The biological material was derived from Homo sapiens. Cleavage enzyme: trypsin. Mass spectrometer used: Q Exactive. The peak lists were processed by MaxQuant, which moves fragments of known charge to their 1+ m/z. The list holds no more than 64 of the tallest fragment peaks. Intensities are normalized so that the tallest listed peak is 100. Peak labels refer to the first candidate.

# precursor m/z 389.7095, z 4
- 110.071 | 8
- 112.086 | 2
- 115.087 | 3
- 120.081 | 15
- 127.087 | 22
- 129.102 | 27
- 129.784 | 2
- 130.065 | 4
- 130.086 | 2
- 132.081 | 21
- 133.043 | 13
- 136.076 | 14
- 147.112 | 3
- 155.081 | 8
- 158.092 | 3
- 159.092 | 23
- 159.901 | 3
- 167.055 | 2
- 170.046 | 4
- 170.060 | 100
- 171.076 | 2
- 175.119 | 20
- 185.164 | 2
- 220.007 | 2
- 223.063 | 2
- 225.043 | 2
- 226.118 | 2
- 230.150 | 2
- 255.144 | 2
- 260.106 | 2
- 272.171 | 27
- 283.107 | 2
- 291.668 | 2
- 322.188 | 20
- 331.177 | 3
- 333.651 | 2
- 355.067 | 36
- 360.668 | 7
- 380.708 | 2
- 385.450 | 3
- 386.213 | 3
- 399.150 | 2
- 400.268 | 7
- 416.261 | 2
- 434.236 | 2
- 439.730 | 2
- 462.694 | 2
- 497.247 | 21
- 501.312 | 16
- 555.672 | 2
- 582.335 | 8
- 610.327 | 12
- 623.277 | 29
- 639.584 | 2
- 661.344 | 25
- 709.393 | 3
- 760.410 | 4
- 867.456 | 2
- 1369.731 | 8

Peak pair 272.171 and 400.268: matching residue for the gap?
The step is 128.097; lysine (K) has residue mass 128.095 and matches it.

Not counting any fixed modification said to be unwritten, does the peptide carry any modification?
Yes. Modification(s): carbamidomethylation on C8.

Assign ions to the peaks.
112.086 -> immonium R-NH3, 133.043 -> immonium C(cam), 158.092 -> y1-NH3, 159.092 -> immonium W, 175.119 -> y1, 255.144 -> y2-NH3, 272.171 -> y2, 331.177 -> y5^2, 333.651 -> b5-NH3^2, 380.708 -> y6^2, 385.450 -> prec-NH3^4, 400.268 -> y3, 439.730 -> b7-NH3^2, 497.247 -> int. DRPQ, 501.312 -> y4, 661.344 -> y5, 760.410 -> y6, 1369.731 -> y11

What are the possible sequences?
WDRPQIVC[Carbamidomethyl]TKPR
Estimated probability: 99%
Alternative assignments: none in contention